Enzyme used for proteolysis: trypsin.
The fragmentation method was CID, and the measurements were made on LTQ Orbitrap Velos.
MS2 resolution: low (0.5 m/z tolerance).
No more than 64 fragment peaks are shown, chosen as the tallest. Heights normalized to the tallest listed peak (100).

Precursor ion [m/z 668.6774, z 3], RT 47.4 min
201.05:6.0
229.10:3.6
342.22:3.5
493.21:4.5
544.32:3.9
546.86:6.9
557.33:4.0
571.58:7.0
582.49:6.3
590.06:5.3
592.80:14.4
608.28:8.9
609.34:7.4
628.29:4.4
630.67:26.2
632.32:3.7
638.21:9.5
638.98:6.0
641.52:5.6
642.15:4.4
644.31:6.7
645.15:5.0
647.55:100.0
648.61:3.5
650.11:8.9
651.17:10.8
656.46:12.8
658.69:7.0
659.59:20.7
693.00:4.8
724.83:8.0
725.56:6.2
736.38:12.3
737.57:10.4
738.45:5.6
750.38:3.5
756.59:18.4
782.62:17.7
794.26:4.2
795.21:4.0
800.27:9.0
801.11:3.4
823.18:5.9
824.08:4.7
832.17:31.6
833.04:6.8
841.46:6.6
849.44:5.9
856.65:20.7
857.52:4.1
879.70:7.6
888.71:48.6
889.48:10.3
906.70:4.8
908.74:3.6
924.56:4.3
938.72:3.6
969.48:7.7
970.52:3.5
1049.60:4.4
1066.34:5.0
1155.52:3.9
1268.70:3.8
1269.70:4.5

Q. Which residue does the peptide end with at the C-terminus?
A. K (lysine).

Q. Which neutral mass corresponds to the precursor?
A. 2003.010 Da; that is (m/z − 1.00728) times 3.

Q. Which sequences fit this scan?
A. DILVDREQWLKDQM(+15.99)AK - very high

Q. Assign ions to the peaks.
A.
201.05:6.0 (unknown)
229.10:3.6 (b2)
342.22:3.5 (b3)
493.21:4.5 (y4)
544.32:3.9 (unknown)
546.86:6.9 (unknown)
557.33:4.0 (unknown)
571.58:7.0 (unknown)
582.49:6.3 (y9++)
590.06:5.3 (unknown)
592.80:14.4 (y14+++)
608.28:8.9 (y5)
609.34:7.4 (unknown)
628.29:4.4 (unknown)
630.67:26.2 (y15+++)
632.32:3.7 (unknown)
638.21:9.5 (y10-H2O++ or y10-NH3++)
638.98:6.0 (unknown)
641.52:5.6 (unknown)
642.15:4.4 (unknown)
644.31:6.7 (unknown)
645.15:5.0 (unknown)
647.55:100.0 (unknown)
648.61:3.5 (unknown)
650.11:8.9 (unknown)
651.17:10.8 (unknown)
656.46:12.8 (unknown)
658.69:7.0 (unknown)
659.59:20.7 (unknown)
693.00:4.8 (unknown)
724.83:8.0 (y11++)
725.56:6.2 (unknown)
736.38:12.3 (y6)
737.57:10.4 (unknown)
738.45:5.6 (unknown)
750.38:3.5 (unknown)
756.59:18.4 (b12++)
782.62:17.7 (y12++)
794.26:4.2 (unknown)
795.21:4.0 (unknown)
800.27:9.0 (unknown)
801.11:3.4 (unknown)
823.18:5.9 (unknown)
824.08:4.7 (unknown)
832.17:31.6 (y13++)
833.04:6.8 (unknown)
841.46:6.6 (b7)
849.44:5.9 (y7)
856.65:20.7 (unknown)
857.52:4.1 (unknown)
879.70:7.6 (unknown)
888.71:48.6 (y14++)
889.48:10.3 (unknown)
906.70:4.8 (unknown)
908.74:3.6 (unknown)
924.56:4.3 (unknown)
938.72:3.6 (unknown)
969.48:7.7 (b8)
970.52:3.5 (b8 isotope)
1049.60:4.4 (unknown)
1066.34:5.0 (unknown)
1155.52:3.9 (b9)
1268.70:3.8 (b10)
1269.70:4.5 (unknown)

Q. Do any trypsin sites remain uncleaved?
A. Missed sites: 2, after R6 and K11.

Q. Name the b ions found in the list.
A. b2, b3, b7, b8, b9, b10 and b12.

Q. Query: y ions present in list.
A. y4, y5, y6, y7, y9, y11, y12, y13, y14 and y15.